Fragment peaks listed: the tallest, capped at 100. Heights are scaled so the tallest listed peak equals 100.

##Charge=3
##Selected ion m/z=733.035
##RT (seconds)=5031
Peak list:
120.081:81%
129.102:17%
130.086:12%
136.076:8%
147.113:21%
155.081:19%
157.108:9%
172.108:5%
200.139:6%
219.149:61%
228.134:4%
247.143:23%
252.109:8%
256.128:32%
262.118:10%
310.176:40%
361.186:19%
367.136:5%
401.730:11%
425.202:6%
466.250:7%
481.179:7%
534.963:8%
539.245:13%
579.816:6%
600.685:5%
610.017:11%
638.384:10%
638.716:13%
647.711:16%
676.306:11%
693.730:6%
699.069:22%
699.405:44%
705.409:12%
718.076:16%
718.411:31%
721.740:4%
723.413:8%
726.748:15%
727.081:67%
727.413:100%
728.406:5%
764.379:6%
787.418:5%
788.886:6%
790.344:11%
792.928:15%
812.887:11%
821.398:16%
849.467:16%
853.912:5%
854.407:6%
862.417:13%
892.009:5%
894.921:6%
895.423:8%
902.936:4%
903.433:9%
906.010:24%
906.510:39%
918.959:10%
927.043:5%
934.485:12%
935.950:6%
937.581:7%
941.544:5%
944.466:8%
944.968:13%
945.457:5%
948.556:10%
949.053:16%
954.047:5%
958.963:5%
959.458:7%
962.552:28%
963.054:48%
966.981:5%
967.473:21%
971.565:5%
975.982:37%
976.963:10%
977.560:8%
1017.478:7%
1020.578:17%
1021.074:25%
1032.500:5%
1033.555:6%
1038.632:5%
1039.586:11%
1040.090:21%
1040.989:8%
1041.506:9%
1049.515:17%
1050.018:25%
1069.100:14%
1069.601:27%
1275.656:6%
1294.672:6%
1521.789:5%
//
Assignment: VFNLFRQQFNLNHNDYK
Match confidence: 99%
Alternatives: none found
Modified residues: none
Backbone bonds with an ion: 14 of 16
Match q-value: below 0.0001
Order not shown by the fragments: R6-Q8
Ions assigned: 120.081 is imm F, 129.102 is y1-H2O, 130.086 is y1-NH3, 136.076 is imm Y, 147.113 is y1, 219.149 is a2, 247.143 is b2, 310.176 is y2, 361.186 is b3, 367.136 is internal HND, 425.202 is y3, 481.179 is internal NHND, 539.245 is y4, 676.306 is y5, 788.886 is y12++, 790.344 is y6, 853.912 is y13-NH3++, 854.407 is y13-NH3++ M+1, 862.417 is y13++, 903.433 is y7, 918.959 is y14++, 935.950 is b15-NH3++, 944.466 is b15++, 944.968 is b15++ M+1, 966.981 is y15-H2O++, 967.473 is y15-NH3++, 975.982 is y15++, 1017.478 is y8, 1033.555 is b8, 1049.515 is y16++, 1050.018 is y16++ M+1, 1294.672 is b10, 1521.789 is b12

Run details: Protein digestion was performed with trypsin. Which instrument and fragmentation? Orbitrap Exploris 480 and HCD.